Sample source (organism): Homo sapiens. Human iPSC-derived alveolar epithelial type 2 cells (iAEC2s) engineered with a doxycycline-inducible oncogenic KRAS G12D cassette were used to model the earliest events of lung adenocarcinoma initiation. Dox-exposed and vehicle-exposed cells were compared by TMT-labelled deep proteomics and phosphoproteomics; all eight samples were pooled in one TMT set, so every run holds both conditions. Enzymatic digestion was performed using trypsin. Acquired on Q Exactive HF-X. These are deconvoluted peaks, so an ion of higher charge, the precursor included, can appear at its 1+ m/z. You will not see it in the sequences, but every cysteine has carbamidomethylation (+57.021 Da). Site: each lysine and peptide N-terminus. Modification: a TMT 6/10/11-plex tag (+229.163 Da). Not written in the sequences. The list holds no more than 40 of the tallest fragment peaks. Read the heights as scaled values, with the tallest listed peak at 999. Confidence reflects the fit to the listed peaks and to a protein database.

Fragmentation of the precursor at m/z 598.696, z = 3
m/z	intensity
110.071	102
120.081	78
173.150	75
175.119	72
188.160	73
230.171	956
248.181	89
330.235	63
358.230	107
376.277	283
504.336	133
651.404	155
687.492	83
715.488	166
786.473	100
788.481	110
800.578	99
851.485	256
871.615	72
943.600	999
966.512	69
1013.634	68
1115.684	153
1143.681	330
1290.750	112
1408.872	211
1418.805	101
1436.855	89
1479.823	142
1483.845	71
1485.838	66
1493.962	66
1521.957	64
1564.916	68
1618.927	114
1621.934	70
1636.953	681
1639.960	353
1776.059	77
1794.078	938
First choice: QKLDAEFQK
Estimated probability: 99%
Modifications: only the fixed ones
Monoisotopic mass: 1793.0656 Da
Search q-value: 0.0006
Source protein: PRKR-interacting protein 1 (PRKRIP1, Q9H875)
Residues: 103-111
Protein's organism: Homo sapiens
Precursor neutral mass: 1793.066 Da
Order taken from the database: A5-E6
Annotated peaks: {"immonium F": 120.081, "whole tag": 230.171, "a1": 330.235, "b1": 358.230, "y1": 376.277, "y2": 504.336, "y3": 651.404, "a2": 687.492, "b2": 715.488, "a3": 800.578, "y5": 851.485, "b4": 943.600, "y6": 966.512, "a6": 1115.684, "b6": 1143.681, "b7": 1290.750, "b8": 1418.805, "y8": 1436.855, "precursor": 1794.078}